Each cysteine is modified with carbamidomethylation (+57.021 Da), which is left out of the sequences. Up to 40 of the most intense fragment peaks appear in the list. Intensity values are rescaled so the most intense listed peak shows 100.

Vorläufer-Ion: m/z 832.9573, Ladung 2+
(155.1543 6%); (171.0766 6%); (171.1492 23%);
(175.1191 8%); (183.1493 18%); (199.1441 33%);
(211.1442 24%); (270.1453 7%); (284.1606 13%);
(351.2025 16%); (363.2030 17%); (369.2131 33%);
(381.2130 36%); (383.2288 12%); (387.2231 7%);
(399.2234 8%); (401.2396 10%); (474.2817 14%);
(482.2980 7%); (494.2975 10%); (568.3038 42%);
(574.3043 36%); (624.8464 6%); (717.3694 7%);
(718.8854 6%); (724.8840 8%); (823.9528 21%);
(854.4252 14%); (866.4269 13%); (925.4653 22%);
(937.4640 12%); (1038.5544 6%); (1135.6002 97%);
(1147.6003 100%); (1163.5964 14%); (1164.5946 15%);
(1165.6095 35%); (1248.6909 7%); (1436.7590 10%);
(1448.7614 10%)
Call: VVSTLPITHQDWLR
Confidence: 99%
Precursor error: -2.7 ppm; Backbone bonds with an ion: 7 of 13; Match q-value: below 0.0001; Residues the ladder does not order: S3-T4, P6-T8, Q10-D11, W12-L13
Interpreted peaks: y9-18 (1147.6003), y9-18(2+) (574.3043), y9 (1165.6095), b4-18 (369.2131), b2 (199.1441), internal-LP (211.1442), a2 (171.1492), prec-18(2+) (823.9528), internal-LP-28 (183.1493), y6 (854.4252), y3 (474.2817), y7-18 (937.4640), internal-VSTL (401.2396), y12-18 (1448.7614), internal-STLP (399.2234), y12-18(2+) (724.8840), y1 (175.1191), b4 (387.2231), b5-18 (482.2980), y5 (717.3694)

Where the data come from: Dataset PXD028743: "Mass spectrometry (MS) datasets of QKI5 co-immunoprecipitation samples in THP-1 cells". This sample is of Homo sapiens origin. Experimental condition: strain: THP-1; material: nuclear lysate; treatment: anti-QKI5 immunoprecipitation. Enzymatic digestion was performed using trypsin. MS instrument: Q Exactive | fragmentation: HCD.